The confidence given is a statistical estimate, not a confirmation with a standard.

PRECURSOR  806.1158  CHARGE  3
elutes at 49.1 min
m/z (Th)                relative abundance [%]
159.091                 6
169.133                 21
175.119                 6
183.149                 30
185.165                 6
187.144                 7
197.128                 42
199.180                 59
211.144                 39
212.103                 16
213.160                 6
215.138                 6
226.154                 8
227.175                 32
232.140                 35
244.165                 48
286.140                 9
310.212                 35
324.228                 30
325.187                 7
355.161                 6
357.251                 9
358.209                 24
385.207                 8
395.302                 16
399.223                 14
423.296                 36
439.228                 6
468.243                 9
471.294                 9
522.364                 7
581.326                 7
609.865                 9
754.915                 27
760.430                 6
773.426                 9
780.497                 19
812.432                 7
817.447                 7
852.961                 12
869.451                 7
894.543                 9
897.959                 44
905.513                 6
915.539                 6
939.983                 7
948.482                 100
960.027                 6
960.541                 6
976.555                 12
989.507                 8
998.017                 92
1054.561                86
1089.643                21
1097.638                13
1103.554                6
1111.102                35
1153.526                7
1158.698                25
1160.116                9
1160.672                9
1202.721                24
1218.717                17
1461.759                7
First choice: LLGDVTIAN[Deamidated]GGVM[Oxidation]PNIHNLLLPK
Probability: 0.75
Alternatives: something else 0.25
Peak identities:
ion	m/z
a2	199.180
y2-H2O	226.154
b2	227.175
y2	244.165
y3	357.251
b4	399.223
b6-H2O	581.326
y15(2+)	817.447
y16(2+)	852.961
y18(2+)	960.027
y10	1158.698

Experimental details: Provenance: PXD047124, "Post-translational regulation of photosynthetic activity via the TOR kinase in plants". Biological source: Nicotiana benthamiana. Experimental condition: material: leaf; treatment: AZD-8055 (TOR inhibitor); dose: 10 µM. The peptides come from proteins digested with trypsin. Instrument and fragmentation method: Q Exactive, HCD.